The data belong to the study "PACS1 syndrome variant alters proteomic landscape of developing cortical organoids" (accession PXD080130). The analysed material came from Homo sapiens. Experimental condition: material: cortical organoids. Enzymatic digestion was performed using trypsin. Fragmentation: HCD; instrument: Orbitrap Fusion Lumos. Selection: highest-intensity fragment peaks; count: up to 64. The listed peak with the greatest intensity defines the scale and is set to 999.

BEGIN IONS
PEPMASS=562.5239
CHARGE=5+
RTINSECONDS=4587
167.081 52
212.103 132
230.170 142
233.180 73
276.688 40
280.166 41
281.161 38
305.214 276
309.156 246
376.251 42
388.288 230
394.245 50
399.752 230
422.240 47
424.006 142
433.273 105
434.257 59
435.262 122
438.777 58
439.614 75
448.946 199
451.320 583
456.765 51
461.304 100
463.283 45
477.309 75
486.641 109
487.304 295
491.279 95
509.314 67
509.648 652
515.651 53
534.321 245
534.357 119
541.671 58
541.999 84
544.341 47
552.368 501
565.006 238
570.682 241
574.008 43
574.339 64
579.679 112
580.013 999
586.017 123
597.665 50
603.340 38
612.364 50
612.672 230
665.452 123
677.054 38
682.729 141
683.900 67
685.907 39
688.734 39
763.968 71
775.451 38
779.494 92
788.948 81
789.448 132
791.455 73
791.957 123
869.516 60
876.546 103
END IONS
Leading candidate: (tmtpro)-GRPPAEK(tmtpro)LS(ph)PNPPNLTK(tmtpro)
Confidence: almost certain
Other candidates: -
Modifications: a TMTpro tag on the N-terminus, a TMTpro tag on K7, phosphorylation on S9 and a TMTpro tag on K17
Chemical formula: C104[13C]21H210N27[15N]6O36P
Error: -1.8 ppm
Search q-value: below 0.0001
Neutral mass: 2807.583 Da
Matched peaks:
y2++ 276.688
tag ion 305.214
internal PNP 309.156
internal PPNL 422.240
y5++ 438.777
b7+++ 448.946
y1+ 451.320
b6++ 456.765
b8+++ 486.641
y6++ 487.304
y2-H2O+ 534.357
y2+ 552.368
b11+++ 612.672
y3+ 665.452
y10-H3PO4++ 683.900
b9-H3PO4++ 763.968
y4+ 779.494
b11-H3PO4++ 869.516
y5+ 876.546